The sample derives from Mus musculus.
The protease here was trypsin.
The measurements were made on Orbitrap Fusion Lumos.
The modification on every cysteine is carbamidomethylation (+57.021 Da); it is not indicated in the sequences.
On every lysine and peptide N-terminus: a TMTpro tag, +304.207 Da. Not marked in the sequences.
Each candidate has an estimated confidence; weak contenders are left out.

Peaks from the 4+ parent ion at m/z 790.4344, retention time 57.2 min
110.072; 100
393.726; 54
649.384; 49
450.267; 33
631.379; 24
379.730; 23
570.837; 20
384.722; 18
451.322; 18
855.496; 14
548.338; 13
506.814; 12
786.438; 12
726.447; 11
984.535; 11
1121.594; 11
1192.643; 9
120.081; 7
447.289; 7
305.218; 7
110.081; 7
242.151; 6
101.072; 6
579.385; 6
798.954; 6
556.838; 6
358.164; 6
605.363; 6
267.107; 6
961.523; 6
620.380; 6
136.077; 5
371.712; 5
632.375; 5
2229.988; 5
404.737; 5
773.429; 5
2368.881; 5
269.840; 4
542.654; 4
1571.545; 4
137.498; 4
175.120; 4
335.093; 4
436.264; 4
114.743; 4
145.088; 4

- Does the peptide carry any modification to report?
  Nope.

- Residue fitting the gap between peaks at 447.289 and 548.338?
  The gap amounts to 101.049; the matching residue is threonine (T) at residue mass 101.048.

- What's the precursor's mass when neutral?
  From (m/z − 1.00728) × 4 we get 3157.708 Da.

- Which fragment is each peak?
  110.07: imm H; 393.73: b5(2+); 649.38: b4; 450.27: b6(2+); 631.38: b4-18; 570.84: b8(2+); 384.72: b5-18(2+); 451.32: y1; 855.50: y4; 548.34: b3; 506.81: b7(2+); 786.44: b5; 726.45: y3; 984.54: y5; 1121.59: y6; 1192.64: y7; 120.08: imm F; 447.29: b2; 305.22: tag ion; 242.15: int(LQ); 101.07: imm Q; 579.39: y2; 798.95: b12(2+); 358.16: int(LED); 267.11: int(HE); 620.38: b9(2+)

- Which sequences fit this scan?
  * AATTHLLQVLEDLEQAHEEFQK (prob. 0.99)